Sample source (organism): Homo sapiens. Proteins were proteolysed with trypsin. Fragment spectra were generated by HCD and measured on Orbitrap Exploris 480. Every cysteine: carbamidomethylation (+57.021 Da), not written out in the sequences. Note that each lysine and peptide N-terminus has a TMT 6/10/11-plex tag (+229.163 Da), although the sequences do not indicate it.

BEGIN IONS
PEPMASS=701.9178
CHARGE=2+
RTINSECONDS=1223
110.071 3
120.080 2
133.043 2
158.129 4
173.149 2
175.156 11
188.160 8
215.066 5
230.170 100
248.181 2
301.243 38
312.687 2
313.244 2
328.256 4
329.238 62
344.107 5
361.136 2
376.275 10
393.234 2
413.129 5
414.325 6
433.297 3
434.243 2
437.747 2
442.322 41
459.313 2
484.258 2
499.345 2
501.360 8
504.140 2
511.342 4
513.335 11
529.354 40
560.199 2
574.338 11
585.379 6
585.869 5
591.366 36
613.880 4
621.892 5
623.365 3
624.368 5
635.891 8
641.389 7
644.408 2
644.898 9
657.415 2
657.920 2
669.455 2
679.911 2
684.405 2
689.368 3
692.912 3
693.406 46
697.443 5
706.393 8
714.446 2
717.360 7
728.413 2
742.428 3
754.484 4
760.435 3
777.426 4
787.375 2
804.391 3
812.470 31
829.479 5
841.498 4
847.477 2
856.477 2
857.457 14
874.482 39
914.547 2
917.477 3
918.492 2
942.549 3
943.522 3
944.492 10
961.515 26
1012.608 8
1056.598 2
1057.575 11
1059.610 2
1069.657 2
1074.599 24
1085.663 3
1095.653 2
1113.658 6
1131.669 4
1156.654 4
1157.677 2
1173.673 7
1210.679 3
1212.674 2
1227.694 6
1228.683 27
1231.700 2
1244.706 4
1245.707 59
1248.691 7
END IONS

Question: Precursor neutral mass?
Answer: The expression (m/z − 1.00728) × 2 evaluates to 1401.821 Da.

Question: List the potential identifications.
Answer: VLSPADKTN
Estimated probability: 99%

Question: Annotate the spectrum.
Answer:
* 230.170 = cleaved tag
* 301.243 = a1
* 329.238 = b1
* 414.325 = a2
* 437.747 = y6++
* 442.322 = b2
* 459.313 = int. KT
* 501.360 = a3
* 511.342 = b3-H2O
* 529.354 = b3
* 574.338 = y3-NH3
* 591.366 = y3
* 635.891 = b8++
* 689.368 = y4-NH3
* 692.912 = precursor-H2O++
* 693.406 = precursor-NH3++
* 697.443 = b5
* 706.393 = y4
* 742.428 = int. PADKT
* 777.426 = y5
* 812.470 = b6
* 856.477 = y6-H2O
* 857.457 = y6-NH3
* 874.482 = y6
* 944.492 = y7-NH3
* 961.515 = y7
* 1057.575 = y8-NH3
* 1074.599 = y8

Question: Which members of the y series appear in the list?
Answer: y3, y4, y5, y6, y7 and y8.

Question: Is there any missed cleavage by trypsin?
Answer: Count: 1. Location: after K7.

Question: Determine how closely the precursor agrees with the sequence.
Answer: Taking 701.9189 as the calculated m/z, the error equals -1.6 ppm.

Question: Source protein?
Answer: Hemoglobin subunit alpha (HBA1, P69905), residues 2 to 10.